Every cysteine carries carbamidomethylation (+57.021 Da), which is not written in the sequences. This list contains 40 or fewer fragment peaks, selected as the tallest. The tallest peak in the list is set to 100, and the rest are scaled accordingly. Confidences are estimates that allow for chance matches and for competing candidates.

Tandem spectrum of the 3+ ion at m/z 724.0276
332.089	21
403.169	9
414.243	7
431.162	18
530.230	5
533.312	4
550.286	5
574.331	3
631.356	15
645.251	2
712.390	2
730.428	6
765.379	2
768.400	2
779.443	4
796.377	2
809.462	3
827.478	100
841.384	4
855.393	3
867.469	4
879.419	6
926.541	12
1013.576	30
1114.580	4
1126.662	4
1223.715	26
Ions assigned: {"574.331": "y6", "631.356": "y7", "730.428": "y8", "827.478": "y9", "414.243": "y9 2+", "926.541": "y10", "1013.576": "y11", "1126.662": "y12", "1223.715": "y13", "332.089": "b3", "431.162": "b4", "530.230": "b5", "645.251": "b6", "809.462": "y9-H2O", "403.169": "a4"}
Matches:
#1 (+27.99)-GMDVVDMGNPLSVPVGGATLGR - 85%
Mods: formylation on the N-terminus
Calculated monoisotopic mass: 2169.0558 Da
Precursor mass error: +2.4 ppm
Matched intensity: 86%
Bond coverage: 12 of 21
Organism: Arabidopsis thaliana
Stretches of unproven order: G1-D3, M7-N9, G17-R22

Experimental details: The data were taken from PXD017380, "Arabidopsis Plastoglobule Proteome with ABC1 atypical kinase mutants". The biological source of the sample is Arabidopsis thaliana. Sample details: strain: Col-0; time: 2.5 weeks growth; medium: soil, 16 hour photoperiod. The peptides result from digestion with trypsin. MS instrument: Q Exactive.